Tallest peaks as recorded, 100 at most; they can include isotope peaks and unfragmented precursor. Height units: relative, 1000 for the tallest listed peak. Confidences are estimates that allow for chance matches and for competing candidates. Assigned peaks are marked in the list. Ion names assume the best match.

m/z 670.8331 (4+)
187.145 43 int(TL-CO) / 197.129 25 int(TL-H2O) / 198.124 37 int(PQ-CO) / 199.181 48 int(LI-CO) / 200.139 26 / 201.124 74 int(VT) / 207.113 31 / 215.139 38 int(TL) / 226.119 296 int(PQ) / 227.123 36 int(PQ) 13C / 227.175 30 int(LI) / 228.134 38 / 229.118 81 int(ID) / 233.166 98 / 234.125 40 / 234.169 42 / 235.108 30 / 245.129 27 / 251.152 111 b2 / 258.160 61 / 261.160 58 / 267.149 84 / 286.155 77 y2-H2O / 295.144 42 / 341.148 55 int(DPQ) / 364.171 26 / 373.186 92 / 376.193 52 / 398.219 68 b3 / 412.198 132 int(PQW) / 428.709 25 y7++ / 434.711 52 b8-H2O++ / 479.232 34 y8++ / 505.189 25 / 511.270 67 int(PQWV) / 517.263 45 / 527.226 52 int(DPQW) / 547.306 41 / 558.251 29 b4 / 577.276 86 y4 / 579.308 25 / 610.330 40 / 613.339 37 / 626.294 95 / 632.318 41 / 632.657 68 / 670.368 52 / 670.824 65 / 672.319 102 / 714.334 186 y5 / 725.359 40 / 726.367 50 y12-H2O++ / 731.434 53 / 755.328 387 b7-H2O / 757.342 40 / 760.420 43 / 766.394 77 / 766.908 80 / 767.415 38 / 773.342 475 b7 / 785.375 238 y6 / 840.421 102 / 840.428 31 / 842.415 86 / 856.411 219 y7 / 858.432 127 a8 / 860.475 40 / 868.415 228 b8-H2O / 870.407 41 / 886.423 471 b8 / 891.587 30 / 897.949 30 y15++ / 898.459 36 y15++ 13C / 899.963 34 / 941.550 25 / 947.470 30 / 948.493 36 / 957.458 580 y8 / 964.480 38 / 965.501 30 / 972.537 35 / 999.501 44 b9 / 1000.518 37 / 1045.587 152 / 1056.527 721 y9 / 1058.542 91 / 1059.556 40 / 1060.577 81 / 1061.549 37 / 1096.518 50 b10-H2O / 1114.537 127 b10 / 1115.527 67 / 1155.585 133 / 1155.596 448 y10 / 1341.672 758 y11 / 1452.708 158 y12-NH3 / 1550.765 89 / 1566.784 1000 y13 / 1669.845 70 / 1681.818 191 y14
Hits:
1. IHFC[Carbamidomethyl]GGTLIDPQWVVTAAHC[Carbamidomethyl]LER (99%)
Modified residues: carbamidomethylation on C4 and carbamidomethylation on C20; Formula: C119H182N34O33S2; Calculated monoisotopic mass: 2679.3050 Da; Backbone bonds with an ion: 15 of 22; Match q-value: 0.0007; Measured neutral mass: 2679.303 Da

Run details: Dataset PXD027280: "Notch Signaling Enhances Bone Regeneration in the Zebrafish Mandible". The biological material was derived from Danio rerio. Recorded for this sample: material: regenerating mandible tissue. Digest: trypsin. Data acquired on Q Exactive HF. Processing: isotope clusters collapsed and converted to charge 1; other peaks left as measured.